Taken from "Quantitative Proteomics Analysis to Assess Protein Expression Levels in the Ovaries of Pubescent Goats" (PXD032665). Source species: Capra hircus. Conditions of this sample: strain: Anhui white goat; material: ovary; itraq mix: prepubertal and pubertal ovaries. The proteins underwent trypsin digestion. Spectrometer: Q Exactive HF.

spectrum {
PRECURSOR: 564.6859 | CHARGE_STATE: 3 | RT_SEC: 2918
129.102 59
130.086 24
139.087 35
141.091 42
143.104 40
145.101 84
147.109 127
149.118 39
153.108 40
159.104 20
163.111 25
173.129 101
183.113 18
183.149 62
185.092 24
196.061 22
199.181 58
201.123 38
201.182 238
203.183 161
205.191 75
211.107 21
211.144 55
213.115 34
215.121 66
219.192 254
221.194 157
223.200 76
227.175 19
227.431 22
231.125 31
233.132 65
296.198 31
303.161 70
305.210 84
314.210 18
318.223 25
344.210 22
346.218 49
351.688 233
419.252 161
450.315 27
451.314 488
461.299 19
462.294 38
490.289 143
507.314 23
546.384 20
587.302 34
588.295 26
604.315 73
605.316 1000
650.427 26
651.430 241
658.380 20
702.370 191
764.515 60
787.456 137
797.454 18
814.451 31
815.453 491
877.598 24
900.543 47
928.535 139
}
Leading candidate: [iTRAQ8plex]-NADPLLISLK[iTRAQ8plex]
Reliability: confident
Alternative assignments: none found
Modifications: an iTRAQ 8-plex tag on the N-terminus and an iTRAQ 8-plex tag on K10 | Chemical formula: C63[13C]14H134N18[15N]2O21 | Share of listed intensity explained: 59% | Neutral mass: 1691.036 Da
Labelled peaks: [(173.129, "internal IS-28"), (183.113, "internal IS-18"), (183.149, "internal PL-28"), (199.181, "internal LL-28"), (201.123, "internal IS"), (211.144, "internal PL"), (227.175, "internal LL"), (305.210, "intact tag"), (419.252, "b1"), (451.314, "y1"), (462.294, "a2"), (490.289, "b2"), (587.302, "b3-18"), (588.295, "b3-17"), (605.316, "b3"), (651.430, "y3"), (702.370, "b4"), (764.515, "y4"), (787.456, "a5"), (815.453, "b5"), (877.598, "y5"), (900.543, "a6"), (928.535, "b6")]